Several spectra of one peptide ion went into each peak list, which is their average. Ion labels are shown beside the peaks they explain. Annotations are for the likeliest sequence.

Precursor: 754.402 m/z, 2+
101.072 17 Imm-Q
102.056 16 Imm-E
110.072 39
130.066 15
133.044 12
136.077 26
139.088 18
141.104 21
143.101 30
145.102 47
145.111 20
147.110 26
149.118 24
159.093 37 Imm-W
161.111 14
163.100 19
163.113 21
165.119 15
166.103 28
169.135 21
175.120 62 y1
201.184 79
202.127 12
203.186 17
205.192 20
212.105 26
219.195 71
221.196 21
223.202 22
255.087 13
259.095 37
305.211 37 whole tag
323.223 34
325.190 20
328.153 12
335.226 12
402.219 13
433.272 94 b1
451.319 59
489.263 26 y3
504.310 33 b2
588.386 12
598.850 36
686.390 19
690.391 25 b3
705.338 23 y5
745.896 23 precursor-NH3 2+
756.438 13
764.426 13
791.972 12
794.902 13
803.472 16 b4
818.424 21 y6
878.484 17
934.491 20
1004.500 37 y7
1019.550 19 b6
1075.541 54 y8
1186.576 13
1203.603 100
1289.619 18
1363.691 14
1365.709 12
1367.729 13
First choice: [iTRAQ8plex]-QAWISEWQR
Confidence in the match: very high, 99%
Other contenders: -
Modifications: an iTRAQ 8-plex tag on the N-terminus
Calculated mass: 1506.7886 Da
Share of listed intensity explained: 31%
Cleavages seen: 6 of 8

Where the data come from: The material is from Escherichia coli. Ions fragmented via HCD.